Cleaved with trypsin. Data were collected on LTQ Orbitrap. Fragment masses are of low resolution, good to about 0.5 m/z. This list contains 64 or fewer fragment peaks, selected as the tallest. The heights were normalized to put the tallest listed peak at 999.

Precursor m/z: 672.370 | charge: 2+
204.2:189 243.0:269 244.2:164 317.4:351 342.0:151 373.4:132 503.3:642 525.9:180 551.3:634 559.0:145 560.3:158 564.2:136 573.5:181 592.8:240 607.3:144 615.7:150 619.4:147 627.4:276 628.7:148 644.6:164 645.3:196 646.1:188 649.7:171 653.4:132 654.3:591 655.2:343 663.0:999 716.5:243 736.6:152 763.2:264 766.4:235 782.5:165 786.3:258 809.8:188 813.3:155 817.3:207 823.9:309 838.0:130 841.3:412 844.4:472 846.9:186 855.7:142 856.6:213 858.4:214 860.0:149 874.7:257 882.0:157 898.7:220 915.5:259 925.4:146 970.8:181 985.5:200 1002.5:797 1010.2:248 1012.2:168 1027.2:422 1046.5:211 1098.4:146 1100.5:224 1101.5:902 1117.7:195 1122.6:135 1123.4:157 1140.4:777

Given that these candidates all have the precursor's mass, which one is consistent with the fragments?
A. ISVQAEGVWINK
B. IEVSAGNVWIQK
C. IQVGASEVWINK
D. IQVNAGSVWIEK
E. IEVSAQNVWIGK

Candidate E: IEVSAQNVWIGK. b and y ions matched to peaks: 5 for A, 8 for B, 3 for C, 2 for D and 16 for E.

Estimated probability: 99%
Ion assignments: y2 (204.2), y3 (317.4), y4 (503.3), y6 (716.5), y7 (844.4), y8 (915.5), y9 (1002.5), y10 (1101.5), y10 2+ (551.3), b2 (243.0), b3 (342.0), b8 (841.3), b9 (1027.2), b10 (1140.4), y9-NH3 (985.5), b10-H2O (1122.6), prec-H2O 2+ (663.0)